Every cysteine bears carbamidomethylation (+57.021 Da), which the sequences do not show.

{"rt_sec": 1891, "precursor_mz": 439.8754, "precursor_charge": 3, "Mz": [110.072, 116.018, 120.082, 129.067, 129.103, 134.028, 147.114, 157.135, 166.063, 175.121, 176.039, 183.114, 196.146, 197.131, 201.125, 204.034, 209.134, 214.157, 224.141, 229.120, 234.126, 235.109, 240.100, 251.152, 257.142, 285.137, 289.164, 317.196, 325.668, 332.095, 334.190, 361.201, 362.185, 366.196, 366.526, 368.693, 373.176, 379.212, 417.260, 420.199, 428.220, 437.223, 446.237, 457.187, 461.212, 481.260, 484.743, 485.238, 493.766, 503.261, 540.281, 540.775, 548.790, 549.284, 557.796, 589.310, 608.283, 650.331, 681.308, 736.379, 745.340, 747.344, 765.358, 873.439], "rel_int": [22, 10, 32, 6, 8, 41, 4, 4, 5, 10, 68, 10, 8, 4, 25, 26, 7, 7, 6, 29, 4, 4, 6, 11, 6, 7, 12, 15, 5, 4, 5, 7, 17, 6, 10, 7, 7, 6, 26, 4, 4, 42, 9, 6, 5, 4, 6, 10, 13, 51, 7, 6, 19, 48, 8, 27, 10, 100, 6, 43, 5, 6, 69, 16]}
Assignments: [(147.11, "y1 +K"), (417.26, "y3 +NR"), (209.13, "y3++"), (589.31, "y5 +GD"), (736.38, "y6 +F"), (368.69, "y6++"), (873.44, "y7 +H"), (437.22, "y7++"), (493.77, "y8++ +I"), (557.80, "y9++ +Q"), (129.10, "y1-H2O"), (428.22, "y7-H2O++"), (548.79, "y9-H2O++"), (549.28, "y9-NH3++"), (379.21, "QIH internal"), (457.19, "HFGD internal"), (110.07, "imm. H"), (120.08, "imm. F")]
Putative peptide: [Carbamyl]-CQIHFGDNRK - very likely
Modified residues: carbamylation on the N-terminus; Elemental formula: C54H84N20O17S; Calculated mass: 1316.6044 Da; Precursor mass error: -0.0 ppm; Intensity explained: 33%; Cleavages seen: 7 of 9; From protein: tRNA wybutosine-synthesizing protein 2 homolog (TRMT12, Q53H54); Position in protein: 287-296; Neutral mass: 1316.604 Da; Order not shown by the fragments: G6-D7, N8-R9

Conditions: Sample origin: Homo sapiens. Proteins were digested with trypsin. The experiment used HCD for fragmentation.